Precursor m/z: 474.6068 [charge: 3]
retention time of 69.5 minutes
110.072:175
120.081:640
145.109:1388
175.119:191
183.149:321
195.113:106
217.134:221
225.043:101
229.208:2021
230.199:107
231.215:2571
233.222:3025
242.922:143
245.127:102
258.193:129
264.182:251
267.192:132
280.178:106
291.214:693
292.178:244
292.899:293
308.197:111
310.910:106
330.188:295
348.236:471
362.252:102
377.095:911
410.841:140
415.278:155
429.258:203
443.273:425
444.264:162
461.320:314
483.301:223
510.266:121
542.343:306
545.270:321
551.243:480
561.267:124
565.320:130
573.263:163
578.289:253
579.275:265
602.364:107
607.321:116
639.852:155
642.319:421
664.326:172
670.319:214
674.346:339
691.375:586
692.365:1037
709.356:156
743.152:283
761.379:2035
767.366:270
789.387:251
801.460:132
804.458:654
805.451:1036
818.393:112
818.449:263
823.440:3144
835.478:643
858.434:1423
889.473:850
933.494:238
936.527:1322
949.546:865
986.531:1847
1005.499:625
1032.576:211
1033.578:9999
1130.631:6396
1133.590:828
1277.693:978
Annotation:
* 291.21 = y1
* 348.24 = y2
* 461.32 = y3
* 823.44 = y6
* 936.53 = y7
* 1033.58 = y8
* 1130.63 = y9
* 292.18 = b1
* 709.36 = y5-NH3
* 264.18 = a1
* 195.11 = internal PP
* 308.20 = internal PPL
* 573.26 = internal PLPNE[Cation:Na]
* 670.32 = internal PPLPNE[Cation:Na]
* 120.08 = immonium F
* 145.11 = whole tag
Putative peptide: [iTRAQ4plex]-FPPLPNELGK[iTRAQ4plex] + a sodium ion in place of a proton (+21.982 Da) (site open)
Estimated confidence: 0.90
Runners-up: -
Observed mass: 1420.799 Da

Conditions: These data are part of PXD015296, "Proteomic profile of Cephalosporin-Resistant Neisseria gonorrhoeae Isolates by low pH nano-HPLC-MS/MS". Taxon: Neisseria gonorrhoeae. Conditions of this sample: material: cells; medium: GC agar; time: 20 h growth; extract: whole-cell lysate, tryptic peptides; itraq channels: reference strain ATCC 49226 (114) and three cephalosporin-resistant clinical isolates (115, 116, 117). Digested with trypsin. Instrument of acquisition: Q Exactive.